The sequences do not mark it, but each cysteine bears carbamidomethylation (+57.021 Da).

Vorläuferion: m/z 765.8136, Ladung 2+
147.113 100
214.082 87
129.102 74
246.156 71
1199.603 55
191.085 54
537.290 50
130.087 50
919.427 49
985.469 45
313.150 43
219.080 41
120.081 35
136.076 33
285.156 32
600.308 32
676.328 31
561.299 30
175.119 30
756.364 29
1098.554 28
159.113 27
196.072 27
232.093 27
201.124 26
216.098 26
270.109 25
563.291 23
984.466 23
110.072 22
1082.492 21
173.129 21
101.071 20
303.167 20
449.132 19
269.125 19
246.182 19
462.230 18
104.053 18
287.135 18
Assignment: M[+15.9949]ADDYGWDVTDAR
Est. probability: 0.99
Explained intensity: 31%; Cleavages seen: 8 of 12; Organism: Saccharomyces cerevisiae; Neutral mass: 1529.613 Da
Peak labels:
ion	m/z
y1	175.119
y2	246.156
y4	462.230
y5	561.299
y6	676.328
y8	919.427
y9	1082.492
b2	219.080
b4	449.132
b3-CH4SO	270.109
a2	191.085
M immonium	104.053
Y immonium	136.076

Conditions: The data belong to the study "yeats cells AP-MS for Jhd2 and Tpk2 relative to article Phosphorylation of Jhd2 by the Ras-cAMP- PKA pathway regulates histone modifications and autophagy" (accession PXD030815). Sample from Saccharomyces cerevisiae. Recorded for this sample: material: affinity-purified protein complexes from cell lysate; medium: YPD rich medium; time: grown to OD600 1.0; extract: anti-FLAG or IgG bead affinity purification, on-bead trypsin digest. The peptides result from digestion with trypsin. The instrument in this experiment was Q Exactive HF; ions were fragmented by HCD.